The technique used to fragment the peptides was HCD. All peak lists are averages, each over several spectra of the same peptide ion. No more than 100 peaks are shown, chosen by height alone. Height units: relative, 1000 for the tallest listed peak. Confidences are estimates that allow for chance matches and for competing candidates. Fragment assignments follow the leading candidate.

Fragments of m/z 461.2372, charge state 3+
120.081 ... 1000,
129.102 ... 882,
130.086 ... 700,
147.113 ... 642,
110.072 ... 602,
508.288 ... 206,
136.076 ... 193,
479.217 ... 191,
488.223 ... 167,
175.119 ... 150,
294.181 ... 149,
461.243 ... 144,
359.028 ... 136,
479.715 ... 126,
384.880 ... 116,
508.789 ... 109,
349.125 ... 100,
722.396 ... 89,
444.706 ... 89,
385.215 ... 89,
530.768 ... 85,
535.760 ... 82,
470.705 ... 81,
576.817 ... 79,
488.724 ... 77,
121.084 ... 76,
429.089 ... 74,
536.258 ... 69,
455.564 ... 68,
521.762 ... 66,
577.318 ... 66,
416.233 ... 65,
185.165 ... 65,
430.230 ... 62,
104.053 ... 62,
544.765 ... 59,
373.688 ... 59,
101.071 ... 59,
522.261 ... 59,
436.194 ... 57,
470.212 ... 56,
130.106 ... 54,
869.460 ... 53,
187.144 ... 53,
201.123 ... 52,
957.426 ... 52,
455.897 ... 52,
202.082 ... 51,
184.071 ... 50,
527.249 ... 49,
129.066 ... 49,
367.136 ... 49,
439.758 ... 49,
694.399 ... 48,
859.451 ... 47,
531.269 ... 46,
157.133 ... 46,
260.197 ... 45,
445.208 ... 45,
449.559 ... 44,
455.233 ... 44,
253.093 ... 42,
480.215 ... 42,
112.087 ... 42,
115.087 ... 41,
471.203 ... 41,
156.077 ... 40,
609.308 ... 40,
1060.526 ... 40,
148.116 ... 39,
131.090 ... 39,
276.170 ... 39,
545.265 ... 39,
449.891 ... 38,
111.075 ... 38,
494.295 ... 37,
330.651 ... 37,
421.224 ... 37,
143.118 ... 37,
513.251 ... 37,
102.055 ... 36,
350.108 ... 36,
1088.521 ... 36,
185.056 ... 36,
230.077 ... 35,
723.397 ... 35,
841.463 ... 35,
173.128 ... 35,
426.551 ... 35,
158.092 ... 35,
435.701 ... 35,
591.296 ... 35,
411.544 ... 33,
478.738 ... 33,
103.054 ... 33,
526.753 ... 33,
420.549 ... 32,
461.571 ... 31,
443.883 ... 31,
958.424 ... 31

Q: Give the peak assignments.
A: imm E = 102.055 | imm H = 110.072 | imm H isotope = 111.075 | imm R-NH3 = 112.087 | imm F = 120.081 | imm F isotope = 121.084 | y1-H2O = 129.102 | y1-NH3 = 130.086 | y1-H2O isotope = 130.106 | y1-NH3 isotope = 131.090 | y1 = 147.113 | y1 isotope = 148.116 | int(SL-CO) = 173.128 | b3^2 = 184.071 | int(SL) = 201.123 | a2 = 202.082 | b2 = 230.077 | int(DH) = 253.093 | y2-H2O = 276.170 | y2 = 294.181 | b5^2 = 330.651 | b3-H2O = 349.125 | b3-NH3 = 350.108 | b3 = 367.136 | y9^3 = 384.880 | int(RVE) = 385.215 | b7-H2O^2 = 435.701 | b7-NH3^2 = 436.194 | y7^2 = 439.758 | b7^2 = 444.706 | b7^2 isotope = 445.208 | precursor-H2O^3 = 455.233 | precursor-NH3^3 = 455.564 | precursor-NH3^3 isotope = 455.897 | precursor^3 = 461.243 | precursor^3 isotope = 461.571 | b8-H2O^2 = 479.217 | b8-H2O^2 isotope = 479.715 | b8-H2O^2 2nd isotope = 480.215 | b8^2 = 488.223 | b8^2 isotope = 488.724 | y4 = 494.295 | y8^2 = 508.288 | y8^2 isotope = 508.789 | b9-H2O^2 = 535.760 | b9-H2O^2 isotope = 536.258 | b9^2 = 544.765 | b9^2 isotope = 545.265 | y9^2 = 576.817 | y9^2 isotope = 577.318 | b8-H2O = 957.426 | b8-H2O isotope = 958.424 | a9 = 1060.526 | b9 = 1088.521

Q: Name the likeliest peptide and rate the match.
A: NDHHRVESLFK
Confidence: very strong